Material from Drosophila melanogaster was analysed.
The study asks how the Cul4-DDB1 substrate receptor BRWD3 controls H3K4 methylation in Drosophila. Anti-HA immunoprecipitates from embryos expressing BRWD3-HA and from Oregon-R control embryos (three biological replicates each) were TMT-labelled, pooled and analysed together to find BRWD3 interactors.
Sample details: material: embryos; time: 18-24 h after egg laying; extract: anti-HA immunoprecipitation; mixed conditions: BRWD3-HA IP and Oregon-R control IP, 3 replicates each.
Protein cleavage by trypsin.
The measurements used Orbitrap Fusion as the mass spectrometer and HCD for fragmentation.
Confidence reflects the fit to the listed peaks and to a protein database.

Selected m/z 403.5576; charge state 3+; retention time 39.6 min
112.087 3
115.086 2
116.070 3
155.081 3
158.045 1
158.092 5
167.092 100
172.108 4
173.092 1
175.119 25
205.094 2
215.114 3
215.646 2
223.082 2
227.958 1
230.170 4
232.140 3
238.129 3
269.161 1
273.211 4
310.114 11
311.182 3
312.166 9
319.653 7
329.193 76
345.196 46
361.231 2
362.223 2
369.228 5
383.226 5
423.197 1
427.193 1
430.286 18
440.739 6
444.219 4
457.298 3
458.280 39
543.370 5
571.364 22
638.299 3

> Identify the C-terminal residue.
Arginine, i.e. R.

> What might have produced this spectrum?
[TMT6plex]-DIIH[Carbamidomethyl]DPGR (prob. 90%)

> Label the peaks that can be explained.
112.087: Imm-R-NH3
155.081: int PG
158.092: y1-NH3
175.119: y1
215.114: y2-NH3
230.170: cleaved tag
232.140: y2
310.114: int H[Carbamidomethyl]D
311.182: y3-H2O
312.166: y3-NH3
319.653: y5 2+
329.193: y3
345.196: b1
383.226: b4 2+
423.197: int IH[Carbamidomethyl]D
427.193: y4-NH3
430.286: a2
440.739: b5 2+
444.219: y4
458.280: b2
543.370: a3
571.364: b3
638.299: y5

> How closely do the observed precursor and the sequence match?
-0.2 ppm, based on a calculated m/z of 403.5577.

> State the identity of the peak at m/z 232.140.
m/z 232.140 represents y2, namely the last 2 residues (GR), charge 1+.

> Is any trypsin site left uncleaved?
No site was missed.

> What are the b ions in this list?
b1, b2, b3, b4 and b5.